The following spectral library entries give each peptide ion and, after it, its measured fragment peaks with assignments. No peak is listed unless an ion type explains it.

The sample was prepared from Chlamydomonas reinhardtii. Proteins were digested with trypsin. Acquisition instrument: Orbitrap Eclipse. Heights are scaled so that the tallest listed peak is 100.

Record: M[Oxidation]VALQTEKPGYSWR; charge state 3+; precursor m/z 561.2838
(175.119 5.2) y(1); (183.113 3.5) b(2)-CH4SO;
(219.116 64.2) a(2); (230.113 2.0) int. QT;
(242.150 2.5) int. LQ; (247.111 22.9) b(2);
(254.150 6.2) b(3)-CH4SO; (313.187 3.2) int. ALQ;
(318.148 23.9) b(3); (367.234 2.3) b(4)-CH4SO;
(383.188 20.3) y(6) 2+; (431.232 4.4) b(4);
(447.235 9.8) y(7) 2+; (448.230 4.8) y(3);
(450.234 2.6) b(8)-H2O 2+; (495.292 2.1) b(5)-CH4SO;
(511.756 2.5) y(8) 2+; (539.951 75.3) precursor-CH4SO 3+;
(555.279 2.9) precursor-H2O 3+; (555.609 8.6) precursor-NH3 3+;
(555.943 9.9) precursor-NH3 3+ 13C; (559.290 2.2) b(5);
(611.293 2.9) y(4); (617.304 9.0) y(10)-H2O 2+;
(626.309 18.4) y(10) 2+; (668.315 10.4) y(5);
(673.845 1.9) y(11)-H2O 2+; (682.851 34.6) y(11) 2+;
(709.364 3.3) y(12)-H2O 2+; (718.369 100.0) y(12) 2+;
(765.367 82.5) y(6); (767.903 11.7) y(13) 2+;
(768.405 12.0) y(13) 2+ 13C; (789.380 2.3) b(7);
(893.468 7.5) y(7); (1022.503 6.3) y(8);
(1123.552 11.0) y(9)
Confidence: 99%

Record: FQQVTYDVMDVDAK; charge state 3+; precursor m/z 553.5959
(218.150 36.9) y(2); (247.074 18.4) int. MD;
(276.135 21.0) b(2); (279.098 15.7) int. YD;
(333.176 27.0) y(3); (380.145 13.2) int. TYD;
(404.193 25.3) b(3); (432.246 35.3) y(4);
(503.261 28.9) b(4); (547.273 100.0) y(5);
(586.299 24.0) b(5)-H2O; (604.310 23.2) b(5);
(678.313 88.7) y(6); (777.381 26.1) y(7);
(882.399 42.3) b(7)
Confidence: 99%